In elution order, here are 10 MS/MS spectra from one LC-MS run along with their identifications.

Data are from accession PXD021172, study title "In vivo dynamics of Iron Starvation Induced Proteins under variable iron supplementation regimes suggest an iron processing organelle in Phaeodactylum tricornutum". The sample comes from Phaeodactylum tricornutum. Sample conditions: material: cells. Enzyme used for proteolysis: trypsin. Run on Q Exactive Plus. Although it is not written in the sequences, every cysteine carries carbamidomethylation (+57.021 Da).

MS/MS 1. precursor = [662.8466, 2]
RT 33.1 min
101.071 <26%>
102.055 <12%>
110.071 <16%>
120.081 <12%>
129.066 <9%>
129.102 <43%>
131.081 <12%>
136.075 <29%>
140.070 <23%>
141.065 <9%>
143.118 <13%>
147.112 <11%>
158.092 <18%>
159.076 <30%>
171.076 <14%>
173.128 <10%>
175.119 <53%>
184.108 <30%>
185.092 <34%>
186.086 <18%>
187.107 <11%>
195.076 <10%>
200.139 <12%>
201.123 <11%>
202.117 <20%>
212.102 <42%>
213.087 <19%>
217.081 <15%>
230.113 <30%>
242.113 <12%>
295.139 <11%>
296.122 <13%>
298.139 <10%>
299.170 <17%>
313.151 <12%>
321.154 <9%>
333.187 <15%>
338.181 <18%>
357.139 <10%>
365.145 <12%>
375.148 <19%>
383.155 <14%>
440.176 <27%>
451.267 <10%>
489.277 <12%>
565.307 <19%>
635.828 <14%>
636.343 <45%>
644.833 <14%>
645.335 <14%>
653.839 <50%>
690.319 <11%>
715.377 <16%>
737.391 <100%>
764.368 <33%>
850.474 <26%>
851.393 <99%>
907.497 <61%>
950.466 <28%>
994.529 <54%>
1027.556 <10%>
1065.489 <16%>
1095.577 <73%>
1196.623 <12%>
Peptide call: QTTSGLTANIYR
Assignment confidence: almost certain
Ions assigned: a1 (101.071); immonium Y (136.075); y1-17 (158.092); y1 (175.119); internal AN (186.086); a2 (202.117); b2-18 (212.102); b2-17 (213.087); b2 (230.113); internal ANI (299.170); b3-18 (313.151); y2-17 (321.154); y2 (338.181); y3 (451.267); y4 (565.307); y5 (636.343); parent-18^2 (653.839); y6 (737.391); y7 (850.474); y8 (907.497); y9 (994.529); y10 (1095.577); y11 (1196.623)

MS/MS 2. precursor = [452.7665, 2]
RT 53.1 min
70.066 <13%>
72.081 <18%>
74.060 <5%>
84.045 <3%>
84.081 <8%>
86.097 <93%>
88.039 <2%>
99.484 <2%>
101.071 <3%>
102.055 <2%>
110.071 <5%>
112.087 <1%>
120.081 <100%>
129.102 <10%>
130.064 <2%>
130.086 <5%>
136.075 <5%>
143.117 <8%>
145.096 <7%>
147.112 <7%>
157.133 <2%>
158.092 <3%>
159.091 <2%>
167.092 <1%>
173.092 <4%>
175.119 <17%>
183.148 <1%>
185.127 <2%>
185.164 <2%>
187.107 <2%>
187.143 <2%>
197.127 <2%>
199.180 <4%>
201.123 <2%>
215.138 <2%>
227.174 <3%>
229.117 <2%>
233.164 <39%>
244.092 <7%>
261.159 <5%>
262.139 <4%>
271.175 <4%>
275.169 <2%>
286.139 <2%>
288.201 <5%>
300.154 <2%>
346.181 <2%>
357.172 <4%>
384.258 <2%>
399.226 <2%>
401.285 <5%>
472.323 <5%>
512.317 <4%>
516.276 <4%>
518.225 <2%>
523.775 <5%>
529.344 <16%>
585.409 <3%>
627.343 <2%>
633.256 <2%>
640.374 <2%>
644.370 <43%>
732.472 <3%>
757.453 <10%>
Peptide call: FLDQILR
Assignment confidence: almost certain
Ions assigned: immonium Q-17 (84.045); immonium L/I (86.097); immonium D (88.039); immonium Q (101.071); immonium R-17 (112.087); immonium F (120.081); y1-17 (158.092); y1 (175.119); internal IL-28 (199.180); internal LD-28 (201.123); internal IL (227.174); internal LD (229.117); a2 (233.164); internal DQ (244.092); b2 (261.159); y2-17 (271.175); y2 (288.201); internal LDQ (357.172); y3-17 (384.258); y3 (401.285); y4-17 (512.317); y4 (529.344); y5-17 (627.343); y5 (644.370); y6 (757.453)

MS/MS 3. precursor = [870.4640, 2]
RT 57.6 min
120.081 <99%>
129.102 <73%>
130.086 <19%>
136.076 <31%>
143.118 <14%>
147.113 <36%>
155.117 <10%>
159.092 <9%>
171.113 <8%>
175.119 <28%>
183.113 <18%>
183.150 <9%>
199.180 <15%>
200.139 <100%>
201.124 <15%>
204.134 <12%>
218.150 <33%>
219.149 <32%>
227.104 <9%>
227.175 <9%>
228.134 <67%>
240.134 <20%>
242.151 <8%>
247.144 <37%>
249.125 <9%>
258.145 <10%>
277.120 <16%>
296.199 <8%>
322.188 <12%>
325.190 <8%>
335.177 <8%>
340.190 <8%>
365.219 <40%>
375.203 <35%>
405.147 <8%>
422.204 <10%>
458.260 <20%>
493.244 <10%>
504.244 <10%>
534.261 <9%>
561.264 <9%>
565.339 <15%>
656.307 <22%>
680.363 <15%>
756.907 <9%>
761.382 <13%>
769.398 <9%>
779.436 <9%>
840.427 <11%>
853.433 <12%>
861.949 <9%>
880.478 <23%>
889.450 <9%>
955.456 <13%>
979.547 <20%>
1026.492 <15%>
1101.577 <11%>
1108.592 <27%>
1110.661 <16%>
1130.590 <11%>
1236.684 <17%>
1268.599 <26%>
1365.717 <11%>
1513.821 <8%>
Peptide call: NLFEKEVTVDSIFAK
Assignment confidence: almost certain
Ions assigned: immonium F (120.081); y1-18 (129.102); y1-17 (130.086); y1 (147.113); a2 (200.139); y2-17 (201.124); y2 (218.150); b2 (228.134); internal EK-18 (240.134); internal FE-28 (249.125); internal EK (258.145); internal FE (277.120); y3 (365.219); b3 (375.203); internal KEVT (458.260); b4 (504.244); y5 (565.339); y6 (680.363); y13^2 (756.907); b6 (761.382); y7 (779.436); parent-17^2 (861.949); y8 (880.478); y9 (979.547); y10 (1108.592); y11 (1236.684); y12 (1365.717)

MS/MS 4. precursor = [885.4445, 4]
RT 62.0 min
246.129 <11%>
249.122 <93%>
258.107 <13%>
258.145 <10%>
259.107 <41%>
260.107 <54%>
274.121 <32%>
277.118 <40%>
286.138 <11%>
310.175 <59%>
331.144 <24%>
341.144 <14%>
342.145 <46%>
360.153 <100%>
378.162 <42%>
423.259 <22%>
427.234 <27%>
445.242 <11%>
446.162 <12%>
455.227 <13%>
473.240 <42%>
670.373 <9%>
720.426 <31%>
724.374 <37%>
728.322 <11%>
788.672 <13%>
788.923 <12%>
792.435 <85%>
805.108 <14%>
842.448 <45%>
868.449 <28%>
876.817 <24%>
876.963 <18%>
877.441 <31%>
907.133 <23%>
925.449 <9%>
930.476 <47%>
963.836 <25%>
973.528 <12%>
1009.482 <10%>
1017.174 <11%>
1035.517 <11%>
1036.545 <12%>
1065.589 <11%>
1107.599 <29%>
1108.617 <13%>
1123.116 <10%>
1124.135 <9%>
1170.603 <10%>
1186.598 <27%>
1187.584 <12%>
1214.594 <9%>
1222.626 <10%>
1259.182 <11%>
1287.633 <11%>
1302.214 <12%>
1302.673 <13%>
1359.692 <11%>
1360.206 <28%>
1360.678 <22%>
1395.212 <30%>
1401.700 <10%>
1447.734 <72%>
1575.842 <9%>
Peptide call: EFTICVADSGDVDAIKELKPQDATTNPSLIYK
Assignment confidence: highly likely
Ions assigned: a2 (249.122); internal KE (258.145); b2-18 (259.107); internal CV (260.107); internal IC (274.121); b2 (277.118); internal VAD (286.138); y2 (310.175); internal CVA (331.144); internal PQD (341.144); b3-18 (360.153); b3 (378.162); y3 (423.259); b4-18 (473.240); y6 (720.426); y13^2 (724.374); y24^3 (868.449); y26^3 (930.476); y17^2 (973.528); y19^2 (1065.589); y10 (1107.599); y20^2 (1123.116); y11 (1222.626); y25^2 (1359.692); y26^2 (1395.212); y13 (1447.734); y14 (1575.842)

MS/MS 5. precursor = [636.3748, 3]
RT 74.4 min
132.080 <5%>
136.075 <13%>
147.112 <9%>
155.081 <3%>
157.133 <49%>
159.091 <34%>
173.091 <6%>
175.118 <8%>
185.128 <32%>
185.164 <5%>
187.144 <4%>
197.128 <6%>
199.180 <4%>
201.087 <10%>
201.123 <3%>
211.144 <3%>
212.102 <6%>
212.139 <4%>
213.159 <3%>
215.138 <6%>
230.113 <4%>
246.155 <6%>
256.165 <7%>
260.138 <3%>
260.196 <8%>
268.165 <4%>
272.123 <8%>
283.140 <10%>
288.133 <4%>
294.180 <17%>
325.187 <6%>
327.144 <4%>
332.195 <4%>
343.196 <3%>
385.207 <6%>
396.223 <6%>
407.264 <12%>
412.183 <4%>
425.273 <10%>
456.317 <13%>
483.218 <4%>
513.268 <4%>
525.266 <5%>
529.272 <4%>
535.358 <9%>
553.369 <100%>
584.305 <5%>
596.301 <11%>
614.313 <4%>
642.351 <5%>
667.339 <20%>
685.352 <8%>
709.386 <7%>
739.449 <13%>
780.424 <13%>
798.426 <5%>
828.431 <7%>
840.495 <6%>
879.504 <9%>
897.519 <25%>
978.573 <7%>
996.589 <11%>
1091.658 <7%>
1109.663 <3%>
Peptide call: ALAEAGATIIVGTWPPVLK
Assignment confidence: almost certain
Ions assigned: y1 (147.112); internal AT-18 (155.081); a2 (157.133); immonium W (159.091); internal AT (173.091); b2 (185.128); internal IV-28 (185.164); internal TI-28 (187.144); internal PV (197.128); internal AE (201.087); internal GAT-18 (212.102); internal IV (213.159); internal TI (215.138); internal GAT (230.113); b3 (256.165); internal TW-28 (260.138); y2 (260.196); internal AEA (272.123); internal TW (288.133); internal PPV (294.180); internal GATI (343.196); b4 (385.207); internal PPVL (407.264); y4 (456.317); b6 (513.268); y5 (553.369); b7 (584.305); b8-18 (667.339); b8 (685.352); y6 (739.449); b9-18 (780.424); b9 (798.426); y7 (840.495); y8-18 (879.504); y8 (897.519); y9-18 (978.573); y9 (996.589); y10-18 (1091.658); y10 (1109.663)

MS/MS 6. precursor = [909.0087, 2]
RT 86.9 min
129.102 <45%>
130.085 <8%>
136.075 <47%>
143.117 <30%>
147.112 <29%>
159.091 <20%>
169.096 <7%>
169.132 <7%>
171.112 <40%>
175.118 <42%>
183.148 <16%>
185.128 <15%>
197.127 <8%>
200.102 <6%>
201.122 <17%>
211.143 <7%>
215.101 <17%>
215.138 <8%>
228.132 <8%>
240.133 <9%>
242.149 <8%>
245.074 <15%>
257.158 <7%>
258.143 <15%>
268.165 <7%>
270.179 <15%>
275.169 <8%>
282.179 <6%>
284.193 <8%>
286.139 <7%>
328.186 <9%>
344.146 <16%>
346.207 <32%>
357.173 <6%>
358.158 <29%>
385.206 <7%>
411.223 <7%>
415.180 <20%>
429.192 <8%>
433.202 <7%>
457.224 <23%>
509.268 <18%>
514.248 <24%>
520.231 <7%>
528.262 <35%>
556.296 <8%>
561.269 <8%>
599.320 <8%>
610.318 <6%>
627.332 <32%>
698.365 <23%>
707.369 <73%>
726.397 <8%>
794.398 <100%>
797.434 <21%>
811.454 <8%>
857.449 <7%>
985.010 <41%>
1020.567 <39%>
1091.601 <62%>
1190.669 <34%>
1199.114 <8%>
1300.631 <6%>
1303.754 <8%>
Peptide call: AVVDELVALLSPTYAQK
Assignment confidence: almost certain
Ions assigned: y1-18 (129.102); y1-17 (130.085); immonium Y (136.075); a2 (143.117); y1 (147.112); b2 (171.112); internal AL (185.128); internal AQ (200.102); internal LS (201.122); internal VD (215.101); internal DE (245.074); y2-18 (257.158); y2-17 (258.143); b3 (270.179); y2 (275.169); internal LVA (284.193); internal SPT (286.139); y3 (346.207); internal DEL (358.158); b4 (385.206); internal PTYA (433.202); internal VDEL (457.224); y4 (509.268); b5 (514.248); y5 (610.318); b6 (627.332); y6 (707.369); b7 (726.397); y7 (794.398); b8 (797.434); y9 (1020.567); y10 (1091.601); y11 (1190.669); y12 (1303.754)

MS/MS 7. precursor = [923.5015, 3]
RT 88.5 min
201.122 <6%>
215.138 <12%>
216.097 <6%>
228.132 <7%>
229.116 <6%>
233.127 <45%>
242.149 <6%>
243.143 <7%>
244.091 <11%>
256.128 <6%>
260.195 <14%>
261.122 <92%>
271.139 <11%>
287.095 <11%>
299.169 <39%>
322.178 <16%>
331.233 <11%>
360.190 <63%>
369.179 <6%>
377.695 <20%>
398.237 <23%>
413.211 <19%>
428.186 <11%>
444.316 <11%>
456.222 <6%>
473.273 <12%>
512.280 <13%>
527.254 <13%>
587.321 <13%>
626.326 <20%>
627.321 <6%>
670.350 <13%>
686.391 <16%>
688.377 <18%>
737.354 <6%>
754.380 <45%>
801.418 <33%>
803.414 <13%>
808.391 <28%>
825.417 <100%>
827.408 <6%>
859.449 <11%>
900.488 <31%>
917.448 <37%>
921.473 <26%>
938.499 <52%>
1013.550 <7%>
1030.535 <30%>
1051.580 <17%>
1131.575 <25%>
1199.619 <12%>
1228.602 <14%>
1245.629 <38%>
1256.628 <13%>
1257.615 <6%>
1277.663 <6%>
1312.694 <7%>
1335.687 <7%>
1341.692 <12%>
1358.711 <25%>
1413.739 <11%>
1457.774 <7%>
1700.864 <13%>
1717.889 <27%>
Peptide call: ITSADILAREEITVDQLVDVIQGNR
Assignment confidence: highly likely
Ions assigned: b2 (215.138); y5 (587.321); y6 (686.391); y7 (801.418); y8 (900.488); y9 (1013.550); b11 (1199.619); y23^2 (1277.663); b12 (1312.694); b13 (1413.739)

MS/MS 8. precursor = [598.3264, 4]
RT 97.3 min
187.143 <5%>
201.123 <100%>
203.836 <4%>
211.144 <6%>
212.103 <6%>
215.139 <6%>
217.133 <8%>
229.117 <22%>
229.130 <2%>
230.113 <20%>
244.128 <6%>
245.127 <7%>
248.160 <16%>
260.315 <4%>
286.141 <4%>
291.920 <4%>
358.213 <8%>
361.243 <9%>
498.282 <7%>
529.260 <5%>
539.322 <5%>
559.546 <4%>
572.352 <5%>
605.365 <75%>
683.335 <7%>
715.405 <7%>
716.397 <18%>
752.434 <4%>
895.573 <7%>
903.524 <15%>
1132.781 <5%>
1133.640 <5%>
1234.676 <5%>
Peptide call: DIGTAAATILTQTTEGLQPFLTK
Assignment confidence: highly likely
Ions assigned: internal TI-28 (187.143); a2 (201.123); internal TQ-18 (212.103); internal TI (215.139); internal PF-28 (217.133); b2 (229.117); internal TQ (230.113); internal TAA (244.128); internal PF (245.127); y2 (248.160); b3 (286.141); y6-18^2 (358.213); y3 (361.243); b6 (529.260); y5 (605.365); b8-18 (683.335); y6-18 (715.405); y6-17 (716.397); y8 (903.524); y10 (1133.640); y11 (1234.676)

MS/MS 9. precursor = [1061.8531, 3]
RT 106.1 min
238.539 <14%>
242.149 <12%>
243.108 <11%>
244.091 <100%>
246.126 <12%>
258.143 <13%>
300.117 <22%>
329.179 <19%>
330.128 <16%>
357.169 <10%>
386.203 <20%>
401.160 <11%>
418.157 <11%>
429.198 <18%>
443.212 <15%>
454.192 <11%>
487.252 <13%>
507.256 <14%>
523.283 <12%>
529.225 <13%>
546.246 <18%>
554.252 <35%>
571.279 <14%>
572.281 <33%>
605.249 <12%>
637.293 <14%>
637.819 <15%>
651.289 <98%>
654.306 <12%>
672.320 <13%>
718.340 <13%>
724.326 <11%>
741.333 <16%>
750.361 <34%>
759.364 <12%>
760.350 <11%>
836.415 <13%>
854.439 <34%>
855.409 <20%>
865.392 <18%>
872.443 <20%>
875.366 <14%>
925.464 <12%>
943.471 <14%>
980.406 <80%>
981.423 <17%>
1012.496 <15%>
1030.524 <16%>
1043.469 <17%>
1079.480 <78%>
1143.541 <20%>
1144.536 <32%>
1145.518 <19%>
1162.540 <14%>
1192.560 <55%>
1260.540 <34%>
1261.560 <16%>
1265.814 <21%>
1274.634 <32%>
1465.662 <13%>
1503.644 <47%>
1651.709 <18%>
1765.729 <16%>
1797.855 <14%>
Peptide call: SGLQNATSIASMILTTECIIVDDVKSSNES
Assignment confidence: almost certain
Ions assigned: internal LQ (242.149); internal QN (243.108); internal NE (244.091); b3 (258.143); internal VDD (330.128); b4 (386.203); y4-18 (418.157); internal VDDV (429.198); internal IVDD (443.212); b6-17 (554.252); b6 (571.279); y6 (651.289); b7-18 (654.306); b7 (672.320); y13-18^2 (724.326); y7 (750.361); b8 (759.364); b9-18 (854.439); b9-17 (855.409); y8 (865.392); b9 (872.443); b10-18 (925.464); b10 (943.471); y9 (980.406); b11-18 (1012.496); b11 (1030.524); y10 (1079.480); b12-18 (1143.541); b12-17 (1144.536); y11 (1192.560); b13 (1274.634); y13 (1465.662)

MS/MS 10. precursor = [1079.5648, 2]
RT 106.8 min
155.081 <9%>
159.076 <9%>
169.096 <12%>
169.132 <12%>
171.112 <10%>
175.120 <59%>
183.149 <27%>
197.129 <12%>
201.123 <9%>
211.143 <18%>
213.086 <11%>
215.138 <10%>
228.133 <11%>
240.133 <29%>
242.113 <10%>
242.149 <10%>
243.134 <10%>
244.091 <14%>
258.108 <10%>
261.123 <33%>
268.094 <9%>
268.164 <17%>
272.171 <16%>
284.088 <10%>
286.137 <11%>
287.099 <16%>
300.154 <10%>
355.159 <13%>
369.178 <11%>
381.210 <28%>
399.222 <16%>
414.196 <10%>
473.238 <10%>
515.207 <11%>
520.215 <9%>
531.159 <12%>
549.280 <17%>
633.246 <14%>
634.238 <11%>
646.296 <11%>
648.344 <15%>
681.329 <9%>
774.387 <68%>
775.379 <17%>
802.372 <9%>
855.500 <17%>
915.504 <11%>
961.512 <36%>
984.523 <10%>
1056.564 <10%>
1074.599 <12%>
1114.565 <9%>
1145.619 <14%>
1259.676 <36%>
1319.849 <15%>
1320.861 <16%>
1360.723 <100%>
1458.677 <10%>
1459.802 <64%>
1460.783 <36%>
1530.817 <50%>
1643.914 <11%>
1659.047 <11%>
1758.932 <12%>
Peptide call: DNGIDLAVTNAIEAIVTCLR
Assignment confidence: almost certain
Ions assigned: y1 (175.120); internal GID (286.137); b3 (287.099); internal DLA (300.154); internal GIDL (399.222); b5 (515.207); y4 (549.280); y5 (648.344); b7-18 (681.329); y8 (961.512); y9 (1074.599); y10 (1145.619); y11 (1259.676); y12 (1360.723); y13 (1459.802); y14 (1530.817); y15 (1643.914); y16 (1758.932)